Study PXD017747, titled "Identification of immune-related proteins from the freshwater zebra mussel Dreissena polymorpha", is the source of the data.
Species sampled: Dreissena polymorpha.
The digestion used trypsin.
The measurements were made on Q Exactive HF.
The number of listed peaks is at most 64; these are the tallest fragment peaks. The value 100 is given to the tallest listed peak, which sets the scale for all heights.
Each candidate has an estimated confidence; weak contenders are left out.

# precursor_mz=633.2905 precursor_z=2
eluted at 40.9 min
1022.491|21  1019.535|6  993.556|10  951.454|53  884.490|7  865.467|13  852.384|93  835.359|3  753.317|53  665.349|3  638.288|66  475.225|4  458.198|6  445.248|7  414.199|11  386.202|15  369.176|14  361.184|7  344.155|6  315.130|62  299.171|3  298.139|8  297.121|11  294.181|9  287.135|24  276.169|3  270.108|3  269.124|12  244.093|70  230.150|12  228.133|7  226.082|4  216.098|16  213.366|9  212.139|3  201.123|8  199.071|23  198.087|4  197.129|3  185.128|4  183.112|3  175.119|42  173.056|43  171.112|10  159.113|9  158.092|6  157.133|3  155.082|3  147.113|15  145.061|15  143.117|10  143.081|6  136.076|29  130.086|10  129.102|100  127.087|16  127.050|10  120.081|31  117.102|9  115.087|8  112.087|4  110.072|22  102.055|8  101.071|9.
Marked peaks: immonium E 102.055; immonium R-NH3 112.087; int(AA-CO) 115.087; immonium Y 136.076; int(AA) 143.081; int(AV-CO) 143.117; a2+ 145.061; y1-NH3+ 158.092; int(AV) 171.112; b2+ 173.056; y1+ 175.119; a3+ 216.098; b3-H2O+ 226.082; b3+ 244.093; y2-NH3+ 287.135; b4-H2O+ 297.121; int(GAAV) 299.171; b4+ 315.130; y3-NH3+ 344.155; y3+ 361.184; a5+ 386.202; b5+ 414.199; y4-NH3+ 458.198; y4+ 475.225; y5+ 638.288; y6+ 753.317; y7-NH3+ 835.359; y7+ 852.384; y8+ 951.454; y9+ 1022.491
Candidate: N[Deamidated]GAAVVDYNGER [0.99]
Formula: C52H80N16O21
Theoretical neutral mass: 1264.5684 Da
Mass error: -1.5 ppm
Bond coverage: 9 of 11
Observed mass: 1264.566 Da